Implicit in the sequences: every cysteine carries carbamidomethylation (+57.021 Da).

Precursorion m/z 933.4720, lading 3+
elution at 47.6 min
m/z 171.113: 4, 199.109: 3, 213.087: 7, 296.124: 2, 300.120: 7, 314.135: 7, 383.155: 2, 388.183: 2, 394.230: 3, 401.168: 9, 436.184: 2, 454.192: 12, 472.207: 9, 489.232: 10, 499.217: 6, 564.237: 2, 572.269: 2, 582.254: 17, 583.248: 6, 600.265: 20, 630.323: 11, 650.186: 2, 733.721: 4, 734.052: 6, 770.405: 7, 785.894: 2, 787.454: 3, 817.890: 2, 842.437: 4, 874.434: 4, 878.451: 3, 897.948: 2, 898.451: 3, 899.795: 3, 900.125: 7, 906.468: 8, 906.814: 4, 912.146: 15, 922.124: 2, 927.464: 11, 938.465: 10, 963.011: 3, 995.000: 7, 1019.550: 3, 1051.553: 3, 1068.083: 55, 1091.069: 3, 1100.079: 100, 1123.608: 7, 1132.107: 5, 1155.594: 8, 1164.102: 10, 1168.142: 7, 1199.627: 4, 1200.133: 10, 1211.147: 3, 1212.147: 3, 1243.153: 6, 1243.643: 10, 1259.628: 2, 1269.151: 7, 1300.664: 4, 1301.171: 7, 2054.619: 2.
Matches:
1. TPDSAQPLLQLM(+15.99)LDVEEDRLASQGR (prob. 90%)
Bonds covered: 12 of 24
Protein's organism: Homo sapiens
Precursor neutral mass: 2797.394 Da
Order not fixed by the main ion series: P7-L8, M12-D14, V15-D18, R19-R25
What each peak is:
m/z 171.113: 4 (a2), 199.109: 3 (b2), 213.087: 7 (internal PD), 296.124: 2 (b3-H2O), 300.120: 7 (internal PDS), 314.135: 7 (b3), 383.155: 2 (b4-H2O), 388.183: 2 (unknown), 394.230: 3 (y7^2), 401.168: 9 (b4), 436.184: 2 (unknown), 454.192: 12 (b5-H2O), 472.207: 9 (b5), 489.232: 10 (unknown), 499.217: 6 (internal PDSAQ), 564.237: 2 (unknown), 572.269: 2 (y10-NH3^2), 582.254: 17 (b6-H2O), 583.248: 6 (unknown), 600.265: 20 (b6), 630.323: 11 (y11^2), 650.186: 2 (unknown), 733.721: 4 (unknown), 734.052: 6 (unknown), 770.405: 7 (unknown), 785.894: 2 (y14-CH4SO^2), 787.454: 3 (y7), 817.890: 2 (y14^2), 842.437: 4 (y15-CH4SO^2), 874.434: 4 (y15^2), 878.451: 3 (unknown), 897.948: 2 (unknown), 898.451: 3 (unknown), 899.795: 3 (y24^3), 900.125: 7 (y24^3 M+1), 906.468: 8 (b9-NH3), 906.814: 4 (unknown), 912.146: 15 (prec-CH4SO^3), 922.124: 2 (unknown), 927.464: 11 (prec-H2O^3), 938.465: 10 (y16^2), 963.011: 3 (y17-CH4SO^2), 995.000: 7 (y17^2), 1019.550: 3 (unknown), 1051.553: 3 (b10), 1068.083: 55 (y19-CH4SO^2), 1091.069: 3 (y19-H2O^2), 1100.079: 100 (y19^2), 1123.608: 7 (unknown), 1132.107: 5 (y20-CH4SO^2), 1155.594: 8 (y20-NH3^2), 1164.102: 10 (y20^2), 1168.142: 7 (unknown), 1199.627: 4 (y21^2), 1200.133: 10 (y21^2 M+1), 1211.147: 3 (y22-CH4SO^2), 1212.147: 3 (unknown), 1243.153: 6 (y22^2), 1243.643: 10 (unknown), 1259.628: 2 (y11), 1269.151: 7 (unknown), 1300.664: 4 (y23^2), 1301.171: 7 (y23^2 M+1), 2054.619: 2 (unknown).

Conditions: Organism(s): Homo sapiens. Protease used: trypsin. The experiment used HCD for fragmentation.